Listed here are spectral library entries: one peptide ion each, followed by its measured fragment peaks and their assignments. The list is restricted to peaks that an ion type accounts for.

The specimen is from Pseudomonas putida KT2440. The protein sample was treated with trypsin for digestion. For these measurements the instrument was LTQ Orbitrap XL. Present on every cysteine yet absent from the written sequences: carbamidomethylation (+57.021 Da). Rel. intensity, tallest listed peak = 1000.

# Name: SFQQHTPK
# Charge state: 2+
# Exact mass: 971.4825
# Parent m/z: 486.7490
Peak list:
70.066 <145> (imm P);
84.045 <40> (imm Q-NH3);
84.081 <294> (imm K-NH3);
101.071 <219> (imm Q);
110.072 <139> (imm H);
129.102 <850> (y1-H2O);
147.113 <36> (y1);
207.113 <1000> (a2);
235.106 <43> (b2);
244.165 <279> (y2);
345.213 <76> (y3);
361.187 <37> (y6-NH3(2+));
738.386 <40> (y6)
Conf.: near certain, 98%